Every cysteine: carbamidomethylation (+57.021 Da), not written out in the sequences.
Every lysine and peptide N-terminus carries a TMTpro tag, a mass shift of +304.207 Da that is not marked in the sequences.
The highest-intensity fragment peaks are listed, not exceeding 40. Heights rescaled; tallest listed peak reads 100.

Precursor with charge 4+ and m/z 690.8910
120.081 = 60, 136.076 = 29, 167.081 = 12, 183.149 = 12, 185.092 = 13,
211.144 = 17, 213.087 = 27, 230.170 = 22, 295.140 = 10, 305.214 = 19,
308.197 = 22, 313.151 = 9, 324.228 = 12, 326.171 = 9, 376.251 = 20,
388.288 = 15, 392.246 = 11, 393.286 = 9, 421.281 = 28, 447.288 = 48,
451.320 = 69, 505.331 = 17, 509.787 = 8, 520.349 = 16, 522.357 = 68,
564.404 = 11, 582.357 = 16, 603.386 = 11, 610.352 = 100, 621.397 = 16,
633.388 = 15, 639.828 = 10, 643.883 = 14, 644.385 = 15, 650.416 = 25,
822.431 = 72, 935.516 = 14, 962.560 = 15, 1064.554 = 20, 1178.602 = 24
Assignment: AAYPDLENPPLLVTPSQQAK
Estimated confidence: 0.99
Mods: only the fixed ones; Molecular formula: C113[13C]14H204N26[15N]4O37; Theoretical neutral mass: 2759.5355 Da; Explained intensity: 81%; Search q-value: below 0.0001; Protein's organism: Homo sapiens
Marked peaks: 610.352 [b3+], 822.431 [b5+], 451.320 [y1+], 522.357 [y2+], 447.288 [b2+], 136.076 [imm(Y)], 421.281 [internal PPLL], 213.087 [internal PD], 650.416 [y3+], 1178.602 [b8+], 308.197 [internal PPL], 1064.554 [b7+], 376.251 [b1+], 305.214 [cleaved tag], 211.144 [internal PL], 505.331 [y2-NH3+], 621.397 [internal PPLLVT], 520.349 [internal PPLLV], 582.357 [a3+], 633.388 [y3-NH3+], 962.560 [y6+], 935.516 [b6+], 185.092 [internal PS], 324.228 [internal PLL], 167.081 [internal PS-H2O], 183.149 [internal PL-CO], 295.140 [internal PSQ-H2O], 326.171 [internal PDL], 313.151 [internal PSQ]

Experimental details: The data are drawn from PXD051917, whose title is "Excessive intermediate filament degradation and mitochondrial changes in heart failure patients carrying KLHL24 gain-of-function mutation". The specimen is from Homo sapiens. The proteins were cleaved with trypsin. Acquired on Orbitrap Exploris 480 with HCD.